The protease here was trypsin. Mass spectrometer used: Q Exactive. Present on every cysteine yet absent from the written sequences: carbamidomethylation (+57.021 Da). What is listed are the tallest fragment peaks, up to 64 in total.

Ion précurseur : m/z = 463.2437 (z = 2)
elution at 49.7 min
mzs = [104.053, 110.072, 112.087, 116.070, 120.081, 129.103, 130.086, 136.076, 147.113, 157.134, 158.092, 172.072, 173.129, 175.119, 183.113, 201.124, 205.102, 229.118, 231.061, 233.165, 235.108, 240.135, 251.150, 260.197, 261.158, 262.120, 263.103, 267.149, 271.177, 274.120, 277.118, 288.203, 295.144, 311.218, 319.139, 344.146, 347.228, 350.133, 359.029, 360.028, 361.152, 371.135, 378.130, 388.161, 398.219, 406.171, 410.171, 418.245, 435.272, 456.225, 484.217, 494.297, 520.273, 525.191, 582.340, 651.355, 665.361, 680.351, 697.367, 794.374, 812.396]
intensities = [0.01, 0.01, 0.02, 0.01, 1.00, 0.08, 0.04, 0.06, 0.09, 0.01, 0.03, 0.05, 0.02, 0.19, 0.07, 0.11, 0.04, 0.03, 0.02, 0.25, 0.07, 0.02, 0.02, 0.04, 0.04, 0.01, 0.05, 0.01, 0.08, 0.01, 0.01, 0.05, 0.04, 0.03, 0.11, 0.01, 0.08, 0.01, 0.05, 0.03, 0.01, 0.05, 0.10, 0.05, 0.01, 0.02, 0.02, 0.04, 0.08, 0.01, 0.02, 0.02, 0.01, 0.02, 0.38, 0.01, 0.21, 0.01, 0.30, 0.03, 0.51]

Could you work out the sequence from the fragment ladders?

At charge 2+, a precursor m/z of 463.2437 gives a neutral mass of 924.473 Da.

y series, reading in from the C-terminus, initial value water plus a proton (19.018):
y1 175.119: +156.101 = R
y2 288.203: +113.084 = L/I
y3 435.272: +147.069 = F
y4 582.340: +147.068 = F
y5 697.367: +115.027 = D
y6 812.396: +115.029 = D
MH+ exceeds the last y ion by 113.08, corresponding to L/I

Starting from a proton (1.007), the b series reads from the N-terminus:
b2 229.118: +228.111 = tentatively D + L/I, or E + V, or M + P, order unknown
b3 344.146: +115.028 = D

The spectrum is assigned to IDDFFIR, calculated mass 924.471 Da. The mass differences alone cannot distinguish L from I.

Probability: 99%
Matched peaks: 120.081 [immonium F]; 812.396 [y6]; 582.340 [y4]; 697.367 [y5]; 233.165 [int. FI-CO]; 175.119 [y1]; 201.124 [a2]; 378.130 [int. DDF]; 435.272 [y3]; 271.177 [y2-NH3]; 235.108 [int. DF-CO]; 263.103 [int. DF]; 288.203 [y2]; 261.158 [int. FI]; 418.245 [y3-NH3]; 295.144 [int. FF]; 229.118 [b2]; 158.092 [y1-NH3]; 410.171 [int. DFF]; 231.061 [int. DD]; 112.087 [immonium R-NH3]; 267.149 [int. FF-CO]; 344.146 [b3]